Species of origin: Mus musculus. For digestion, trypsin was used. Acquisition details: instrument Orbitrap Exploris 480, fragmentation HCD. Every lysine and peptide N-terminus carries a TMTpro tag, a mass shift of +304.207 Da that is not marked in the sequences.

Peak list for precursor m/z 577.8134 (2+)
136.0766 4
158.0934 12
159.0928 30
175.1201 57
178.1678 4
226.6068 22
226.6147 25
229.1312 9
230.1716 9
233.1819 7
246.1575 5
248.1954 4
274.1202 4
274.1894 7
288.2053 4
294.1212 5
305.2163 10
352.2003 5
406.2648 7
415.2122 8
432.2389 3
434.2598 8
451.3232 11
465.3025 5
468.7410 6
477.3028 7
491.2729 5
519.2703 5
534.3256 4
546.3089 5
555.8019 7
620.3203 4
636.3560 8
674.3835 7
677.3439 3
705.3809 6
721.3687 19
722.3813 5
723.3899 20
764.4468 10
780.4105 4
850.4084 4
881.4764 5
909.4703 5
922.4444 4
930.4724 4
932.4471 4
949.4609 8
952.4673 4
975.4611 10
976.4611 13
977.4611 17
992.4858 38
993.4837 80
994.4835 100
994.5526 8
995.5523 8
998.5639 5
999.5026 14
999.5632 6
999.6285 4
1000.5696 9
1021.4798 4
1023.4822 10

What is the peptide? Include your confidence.
ETTSWAR, probability 99%

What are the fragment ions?
y1-NH3 = 158.0934 | immonium W = 159.0928 | y1 = 175.1201 | y2-NH3 = 229.1312 | y2 = 246.1575 | tag ion = 305.2163 | a1 = 406.2648 | y3-NH3 = 415.2122 | y3 = 432.2389 | b1 = 434.2598 | y4 = 519.2703 | y5 = 620.3203 | b3 = 636.3560 | b4-H2O = 705.3809 | y6 = 721.3687 | b4 = 723.3899 | a5 = 881.4764 | b5 = 909.4703